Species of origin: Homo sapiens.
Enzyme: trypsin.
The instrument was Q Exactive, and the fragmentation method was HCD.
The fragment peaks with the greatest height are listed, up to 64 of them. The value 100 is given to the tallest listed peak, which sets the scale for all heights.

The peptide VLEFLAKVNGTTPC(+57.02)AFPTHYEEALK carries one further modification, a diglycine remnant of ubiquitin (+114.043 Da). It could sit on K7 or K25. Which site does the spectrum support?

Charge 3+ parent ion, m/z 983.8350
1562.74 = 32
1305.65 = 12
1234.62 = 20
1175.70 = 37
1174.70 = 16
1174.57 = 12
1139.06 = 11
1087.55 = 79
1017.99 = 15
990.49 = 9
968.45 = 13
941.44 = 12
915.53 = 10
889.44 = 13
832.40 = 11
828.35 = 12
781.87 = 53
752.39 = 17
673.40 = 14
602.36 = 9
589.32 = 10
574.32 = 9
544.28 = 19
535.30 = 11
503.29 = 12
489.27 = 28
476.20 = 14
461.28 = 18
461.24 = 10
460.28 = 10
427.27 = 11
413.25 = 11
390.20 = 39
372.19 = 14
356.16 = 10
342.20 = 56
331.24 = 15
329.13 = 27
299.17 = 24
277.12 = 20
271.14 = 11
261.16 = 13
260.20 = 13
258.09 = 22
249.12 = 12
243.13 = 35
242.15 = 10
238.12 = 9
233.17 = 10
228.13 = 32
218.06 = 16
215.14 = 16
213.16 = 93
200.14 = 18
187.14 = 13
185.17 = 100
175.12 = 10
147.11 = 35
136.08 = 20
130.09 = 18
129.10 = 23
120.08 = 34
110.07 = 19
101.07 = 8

The peptide is VLEFLAK(+114.04)VNGTTPC(+57.02)AFPTHYEEALK, with the modification on K7. Agreement with y1 at 147.11, y13(2+) at 781.87 and y9 at 1087.55 is found for K7 but not for K25.

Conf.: 0.99
Peak identities: 185.17: a2 | 213.16: b2 | 1087.55: y9 | 342.20: b3 | 781.87: y13(2+) | 390.20: internal LEF | 147.11: y1 | 243.13: internal LE | 120.08: immonium F | 1562.74: y13 | 489.27: b4 | 329.13: internal PC(+57.02)A | 129.10: y1-18 | 258.09: internal PC(+57.02) | 136.08: immonium Y | 1234.62: y10 | 277.12: internal EF | 110.07: immonium H | 544.28: y9(2+) | 130.09: y1-17 | 461.28: a4 | 752.39: y6 | 215.14: internal LE-28 | 331.24: y3 | 1017.99: y18(2+) | 372.19: internal VNGT | 476.20: internal PC(+57.02)AF | 673.40: b6 | 261.16: internal FL | 260.20: y2 | 889.44: y7 | 968.45: y17(2+) | 249.12: internal EF-28 | 503.29: internal LEFL | 1174.57: y20(2+) | 1305.65: y11 | 832.40: y14(2+) | 427.27: internal LAK(+114.04) | 271.14: internal VNG | 413.25: internal AK(+114.04)V | 1139.06: y19(2+) | 915.53: b7 | 460.28: y4 | 461.24: internal EFLA | 589.32: y5 | 233.17: internal FL-28 | 602.36: b5 | 990.49: y8